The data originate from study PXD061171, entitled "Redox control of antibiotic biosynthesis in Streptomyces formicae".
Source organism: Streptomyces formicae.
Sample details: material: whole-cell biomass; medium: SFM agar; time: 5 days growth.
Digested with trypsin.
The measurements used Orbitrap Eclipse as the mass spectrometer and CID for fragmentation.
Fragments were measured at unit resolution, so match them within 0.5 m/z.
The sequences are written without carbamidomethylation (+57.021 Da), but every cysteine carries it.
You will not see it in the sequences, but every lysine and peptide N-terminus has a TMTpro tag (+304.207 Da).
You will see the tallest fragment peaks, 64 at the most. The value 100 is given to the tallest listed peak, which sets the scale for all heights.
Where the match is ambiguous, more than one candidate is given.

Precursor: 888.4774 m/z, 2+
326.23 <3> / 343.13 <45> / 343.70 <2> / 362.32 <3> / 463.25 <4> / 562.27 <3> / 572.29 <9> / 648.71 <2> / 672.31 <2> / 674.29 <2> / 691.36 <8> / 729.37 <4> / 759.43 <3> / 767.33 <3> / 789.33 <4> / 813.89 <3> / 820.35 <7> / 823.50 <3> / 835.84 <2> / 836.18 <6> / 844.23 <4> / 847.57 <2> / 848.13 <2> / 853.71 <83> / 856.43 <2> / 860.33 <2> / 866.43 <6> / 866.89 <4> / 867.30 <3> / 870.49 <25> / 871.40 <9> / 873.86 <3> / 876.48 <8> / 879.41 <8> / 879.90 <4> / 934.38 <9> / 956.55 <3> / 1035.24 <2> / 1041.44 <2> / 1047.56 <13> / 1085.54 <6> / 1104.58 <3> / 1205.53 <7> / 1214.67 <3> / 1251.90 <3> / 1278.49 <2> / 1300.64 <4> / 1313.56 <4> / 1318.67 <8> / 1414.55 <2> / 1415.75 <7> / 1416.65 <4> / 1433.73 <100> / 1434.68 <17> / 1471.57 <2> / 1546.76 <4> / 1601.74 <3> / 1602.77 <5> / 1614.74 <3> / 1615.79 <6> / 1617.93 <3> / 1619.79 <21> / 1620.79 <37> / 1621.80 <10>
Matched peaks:
* 343.13 = y(3)
* 672.31 = y(6)
* 729.37 = y(7)
* 956.55 = y(9)
* 1085.54 = y(10)
* 1214.67 = y(11)
* 1313.56 = y(12)
* 362.32 = b(1)
* 463.25 = b(2)
* 562.27 = b(3)
* 691.36 = b(4)
* 820.35 = b(5)
* 934.38 = b(6)
* 1047.56 = b(7)
* 1104.58 = b(8)
* 1205.53 = b(9)
* 1318.67 = b(10)
* 1433.73 = b(11)
* 1601.74 = b(13)
* 326.23 = y(3)-NH3
* 674.29 = b(4)-NH3
* 1300.64 = b(10)-H2O
* 1415.75 = b(11)-H2O
* 879.41 = precursor-H2O++
* 1434.68 = b(11) 13C
Leading candidate: GTVEENIGTIDPAR
Reliability: 0.99
Modifications: only the fixed ones | Chemical formula: C69[13C]7H127N19[15N]2O27 | Precursor error: +0.9 ppm | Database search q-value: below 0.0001 | Protein's organism: Streptomyces formicae | Order not shown by the fragments: P12-A13